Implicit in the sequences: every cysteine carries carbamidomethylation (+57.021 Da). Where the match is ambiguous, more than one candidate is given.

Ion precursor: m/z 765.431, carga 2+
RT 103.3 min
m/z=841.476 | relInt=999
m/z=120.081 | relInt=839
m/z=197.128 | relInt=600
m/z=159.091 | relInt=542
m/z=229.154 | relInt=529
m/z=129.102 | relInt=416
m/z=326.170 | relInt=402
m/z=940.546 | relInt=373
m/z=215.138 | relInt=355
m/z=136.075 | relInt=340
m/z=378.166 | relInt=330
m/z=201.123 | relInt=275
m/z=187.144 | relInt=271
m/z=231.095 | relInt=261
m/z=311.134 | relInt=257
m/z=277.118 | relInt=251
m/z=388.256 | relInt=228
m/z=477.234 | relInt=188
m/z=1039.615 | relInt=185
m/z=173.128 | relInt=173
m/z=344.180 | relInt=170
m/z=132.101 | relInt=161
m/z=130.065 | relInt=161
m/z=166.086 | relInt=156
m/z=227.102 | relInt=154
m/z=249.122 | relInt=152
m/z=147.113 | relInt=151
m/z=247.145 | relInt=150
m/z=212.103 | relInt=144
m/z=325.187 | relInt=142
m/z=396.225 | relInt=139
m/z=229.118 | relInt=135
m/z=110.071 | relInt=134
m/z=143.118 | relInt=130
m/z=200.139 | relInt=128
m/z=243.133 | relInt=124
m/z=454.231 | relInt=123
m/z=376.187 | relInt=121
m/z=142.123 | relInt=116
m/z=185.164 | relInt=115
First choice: ITEFVVPNLEAGLK
Posterior probability: 99%
Elemental formula: C71H116N16O21
Calculated monoisotopic mass: 1528.8501 Da
Organism: Danio rerio
Precursor neutral mass: 1528.847 Da
Order not fixed by the main ion series: I1-T2, P7-E10, A11-L13
Annotation: imm F (120.081), y1-H2O (129.102), y1 (147.113), a2 (187.144), b2-H2O (197.128), PN internal (212.103), b2 (215.138), TE internal (231.095), LE internal (243.133), FV internal (247.145), EF-CO internal (249.122), EF internal (277.118), PNL internal (325.187), b3-H2O (326.170), b3 (344.180), EFV internal (376.187), TEF internal (378.166), y4 (388.256), PNLE internal (454.231), TEFV internal (477.234), y8 (841.476), y9 (940.546), y10 (1039.615)

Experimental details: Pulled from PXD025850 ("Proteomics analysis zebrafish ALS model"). The sample comes from Danio rerio. Sample details: material: whole larvae; time: 6 days post fertilization. Cleaved with trypsin. Instrument of acquisition: Q Exactive.